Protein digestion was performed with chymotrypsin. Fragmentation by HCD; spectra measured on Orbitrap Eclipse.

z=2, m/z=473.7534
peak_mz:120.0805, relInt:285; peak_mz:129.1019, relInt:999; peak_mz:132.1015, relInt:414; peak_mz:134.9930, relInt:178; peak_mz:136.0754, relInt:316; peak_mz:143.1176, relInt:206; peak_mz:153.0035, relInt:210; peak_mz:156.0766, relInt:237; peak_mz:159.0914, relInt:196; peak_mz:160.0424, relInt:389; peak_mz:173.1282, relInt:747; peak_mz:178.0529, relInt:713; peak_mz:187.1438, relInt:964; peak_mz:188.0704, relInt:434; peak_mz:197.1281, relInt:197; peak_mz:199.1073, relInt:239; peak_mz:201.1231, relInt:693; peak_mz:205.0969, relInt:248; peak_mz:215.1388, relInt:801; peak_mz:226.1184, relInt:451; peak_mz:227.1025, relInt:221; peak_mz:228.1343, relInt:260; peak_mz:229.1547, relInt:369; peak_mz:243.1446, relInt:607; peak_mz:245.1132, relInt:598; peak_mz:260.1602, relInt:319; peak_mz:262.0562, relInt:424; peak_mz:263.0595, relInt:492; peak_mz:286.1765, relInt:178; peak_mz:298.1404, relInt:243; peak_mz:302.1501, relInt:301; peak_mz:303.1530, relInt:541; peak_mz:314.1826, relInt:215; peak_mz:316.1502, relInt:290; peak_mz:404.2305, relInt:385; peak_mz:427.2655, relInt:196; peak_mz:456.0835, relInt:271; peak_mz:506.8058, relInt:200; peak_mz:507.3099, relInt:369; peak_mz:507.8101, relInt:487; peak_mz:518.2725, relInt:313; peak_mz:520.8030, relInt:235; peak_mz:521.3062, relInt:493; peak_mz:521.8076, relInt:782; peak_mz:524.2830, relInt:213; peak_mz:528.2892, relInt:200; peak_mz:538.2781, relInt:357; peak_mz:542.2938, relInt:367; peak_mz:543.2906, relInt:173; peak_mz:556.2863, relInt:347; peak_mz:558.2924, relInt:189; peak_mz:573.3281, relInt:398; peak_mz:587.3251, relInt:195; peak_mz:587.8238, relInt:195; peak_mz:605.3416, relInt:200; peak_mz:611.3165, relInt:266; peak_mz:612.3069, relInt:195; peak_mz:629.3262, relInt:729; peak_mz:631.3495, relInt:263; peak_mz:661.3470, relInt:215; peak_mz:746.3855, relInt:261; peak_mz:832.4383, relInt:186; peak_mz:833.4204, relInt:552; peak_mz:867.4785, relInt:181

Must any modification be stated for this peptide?
No modifications to list.

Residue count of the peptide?
Its length is 8 residues.

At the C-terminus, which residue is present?
Residue: tryptophan (W).

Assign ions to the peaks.
* 159.0914 = imm. W
* 173.1282 = a2
* 201.1231 = b2
* 205.0969 = y1
* 298.1404 = b3-H2O
* 316.1502 = b3
* 404.2305 = y3
* 518.2725 = y4
* 631.3495 = y5
* 746.3855 = y6
* 833.4204 = y7

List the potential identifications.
{"ISDINKAW": "99%"}